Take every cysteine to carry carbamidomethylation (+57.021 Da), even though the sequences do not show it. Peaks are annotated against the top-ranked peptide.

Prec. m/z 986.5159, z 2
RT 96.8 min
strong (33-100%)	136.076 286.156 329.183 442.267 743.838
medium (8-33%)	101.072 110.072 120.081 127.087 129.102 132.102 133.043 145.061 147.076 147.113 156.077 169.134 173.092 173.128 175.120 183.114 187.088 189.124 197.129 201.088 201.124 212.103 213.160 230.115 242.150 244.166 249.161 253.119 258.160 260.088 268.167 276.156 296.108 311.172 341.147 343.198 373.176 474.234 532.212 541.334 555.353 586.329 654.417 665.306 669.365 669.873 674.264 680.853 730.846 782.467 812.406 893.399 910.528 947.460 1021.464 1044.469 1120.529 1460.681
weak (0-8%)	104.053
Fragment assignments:
b4	442.267
b3	329.183
b5	541.334
b3-H2O	311.172
Imm-Q	101.072
y3	276.156
y1	132.102
b2	201.124
int. SGD	260.088
b6	654.417
y2	189.124
int. TQI	343.198
b2-H2O	183.114
a2	173.128
b8	910.528
Assignment: VTQIVLQQLDDASGDISGL
Confidence: firm
Monoisotopic mass: 1971.0161 Da
Precursor error: +0.6 ppm
Backbone bonds with an ion: 9 of 18
Measured neutral mass: 1971.017 Da

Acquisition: This sample is of Marchantia polymorpha origin. Proteolytic enzyme: trypsin. Instrument: Q Exactive; fragmentation: HCD.